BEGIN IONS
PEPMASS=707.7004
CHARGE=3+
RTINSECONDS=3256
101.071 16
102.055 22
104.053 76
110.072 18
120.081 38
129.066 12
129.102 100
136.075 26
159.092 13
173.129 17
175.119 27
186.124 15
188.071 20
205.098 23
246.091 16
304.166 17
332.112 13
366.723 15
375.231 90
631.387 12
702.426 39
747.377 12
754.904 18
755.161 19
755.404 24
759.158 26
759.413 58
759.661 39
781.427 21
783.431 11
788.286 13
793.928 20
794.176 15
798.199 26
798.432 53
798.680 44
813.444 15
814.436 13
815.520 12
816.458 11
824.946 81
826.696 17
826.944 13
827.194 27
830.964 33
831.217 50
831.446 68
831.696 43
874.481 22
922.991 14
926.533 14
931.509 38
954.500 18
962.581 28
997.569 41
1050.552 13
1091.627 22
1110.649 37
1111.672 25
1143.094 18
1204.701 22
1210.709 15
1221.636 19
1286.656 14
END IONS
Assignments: 631.387 y5, 702.426 y6, 815.520 y7, 962.581 y8, 1091.627 y9, 1204.701 y10, 781.427 y13++, 824.946 y14++, 874.481 y15++, 931.509 y16++, 129.066 b2, 129.102 y1-H2O, 922.991 y16-NH3++, 101.071 a2, 332.112 internal SDE, 102.055 E immonium, 104.053 M immonium, 120.081 F immonium
Assignment: AGMNVSDEILEFLASRIQK [90%]
Chemical formula: C92H153N25O30S
Calculated monoisotopic mass: 2120.0936 Da
Precursor mass error: -6.7 ppm
Matched intensity: 33%
Backbone bonds with an ion: 11 of 18
Source protein: Chromosomal replication initiator protein DnaA (dnaA, B2UL60)
Protein positions: 313-331
Species: Akkermansia muciniphila
Neutral mass: 2120.079 Da

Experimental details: The biological material was derived from Akkermansia muciniphila ATCC BAA-835. Conditions of this sample: strain: MucT (ATCC BAA-835); material: cells; medium: basal medium; treatment: vehicle control; time: 21 h. Cleavage enzyme: trypsin. Instrument: Orbitrap Exploris 480 (fragmentation by HCD).